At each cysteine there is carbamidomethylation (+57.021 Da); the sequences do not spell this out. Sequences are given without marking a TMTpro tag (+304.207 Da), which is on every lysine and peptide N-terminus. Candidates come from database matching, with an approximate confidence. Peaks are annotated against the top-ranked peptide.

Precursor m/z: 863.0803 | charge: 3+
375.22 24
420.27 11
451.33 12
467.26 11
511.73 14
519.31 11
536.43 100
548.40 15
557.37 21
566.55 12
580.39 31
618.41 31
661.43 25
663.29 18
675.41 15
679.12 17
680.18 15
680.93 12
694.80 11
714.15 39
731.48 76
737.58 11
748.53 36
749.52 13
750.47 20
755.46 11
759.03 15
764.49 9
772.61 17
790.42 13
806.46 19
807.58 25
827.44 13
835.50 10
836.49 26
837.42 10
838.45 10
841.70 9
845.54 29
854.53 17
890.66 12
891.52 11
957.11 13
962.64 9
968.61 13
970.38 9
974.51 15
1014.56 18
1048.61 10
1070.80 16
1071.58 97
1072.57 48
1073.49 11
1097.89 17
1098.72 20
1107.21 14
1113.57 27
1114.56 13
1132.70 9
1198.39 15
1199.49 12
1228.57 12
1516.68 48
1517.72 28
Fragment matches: y3 at 375.22, y10++ at 536.43, y6 at 675.41, b4 at 755.46, b10++ at 759.03, y7 at 806.46, b11++ at 807.58, b5-H2O at 836.49, b5-H2O isotope at 837.42, b5 at 854.53, b14++ at 957.11, y9 at 974.51, b6 at 1014.56, b16-H2O++ at 1048.61, y10 at 1071.58, y10 isotope at 1072.57, b17++ at 1107.21, b7 at 1113.57, b7 isotope at 1114.56, b8 at 1228.57, b10 at 1516.68, b10 isotope at 1517.72
Suggested sequence: EGYTVCVDCQPPAMNSVSLR
Estimated probability: 0.99
Could also be: n/a
Explained intensity: 45% | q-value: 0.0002 | Taxon: Homo sapiens | Observed mass: 2586.219 Da

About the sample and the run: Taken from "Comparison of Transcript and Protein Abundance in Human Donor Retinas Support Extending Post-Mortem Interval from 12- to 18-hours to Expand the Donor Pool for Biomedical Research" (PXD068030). Species sampled: Homo sapiens. Sample details: material: retina (macular punch inferior to fovea); mixed in multiplex: post-mortem interval 12 h and 18 h, 7 donors; fraction: high pH fraction 21% acetonitrile. Protein digestion was performed with trypsin. Instrument and fragmentation method: Orbitrap Eclipse, CID. Fragment masses are of low resolution, good to about 0.5 m/z.